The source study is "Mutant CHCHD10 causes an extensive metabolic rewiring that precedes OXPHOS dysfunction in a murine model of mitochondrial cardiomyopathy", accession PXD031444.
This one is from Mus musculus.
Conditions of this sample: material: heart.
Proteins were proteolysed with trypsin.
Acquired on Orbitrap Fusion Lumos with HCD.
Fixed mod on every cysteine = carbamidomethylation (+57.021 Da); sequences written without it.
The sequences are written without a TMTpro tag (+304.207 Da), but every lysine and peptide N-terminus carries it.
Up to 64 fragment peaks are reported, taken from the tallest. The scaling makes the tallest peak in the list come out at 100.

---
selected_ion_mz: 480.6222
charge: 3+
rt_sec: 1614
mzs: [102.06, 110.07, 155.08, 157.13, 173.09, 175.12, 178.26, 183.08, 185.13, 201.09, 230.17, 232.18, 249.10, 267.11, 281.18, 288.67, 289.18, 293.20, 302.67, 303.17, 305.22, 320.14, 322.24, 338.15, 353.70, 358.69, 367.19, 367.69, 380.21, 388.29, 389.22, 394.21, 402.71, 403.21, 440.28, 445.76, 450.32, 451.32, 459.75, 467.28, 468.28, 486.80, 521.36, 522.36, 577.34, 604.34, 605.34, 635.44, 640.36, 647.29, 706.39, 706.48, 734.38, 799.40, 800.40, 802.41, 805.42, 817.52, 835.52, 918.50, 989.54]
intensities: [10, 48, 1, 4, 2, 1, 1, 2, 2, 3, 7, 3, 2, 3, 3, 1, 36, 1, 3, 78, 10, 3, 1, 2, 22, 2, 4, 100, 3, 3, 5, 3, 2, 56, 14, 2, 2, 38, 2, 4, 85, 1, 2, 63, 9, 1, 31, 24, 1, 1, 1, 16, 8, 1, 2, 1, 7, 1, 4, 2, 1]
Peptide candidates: {"YHEALAK": "99%"}
Calculated mass: 1438.8429 Da; Share of listed intensity explained: 85%; Protein match: Superoxide dismutase [Mn], mitochondrial (Sod2, P09671); Species: Mus musculus; Measured neutral mass: 1438.845 Da
Marked peaks: 367.69 b3^2, 468.28 b1, 303.17 b2^2, 522.36 y2, 403.21 b4^2, 110.07 imm. H, 451.32 y1, 605.34 b2, 635.44 y3, 706.48 y4, 440.28 a1, 102.06 imm. E, 305.22 whole tag, 577.34 a2, 734.38 b3, 805.42 b4, 157.13 int(AL-CO), 835.52 y5, 201.09 int(EA), 320.14 int(HEA-H2O), 267.11 int(HE), 394.21 b4-H2O^2, 173.09 int(EA-CO), 459.75 b5^2, 918.50 b5, 249.10 int(HE-H2O), 185.13 int(AL), 338.15 int(HEA), 358.69 b3-H2O^2, 183.08 int(EA-H2O), 706.39 a3, 817.52 y5-H2O, 486.80 y6^2, 989.54 b6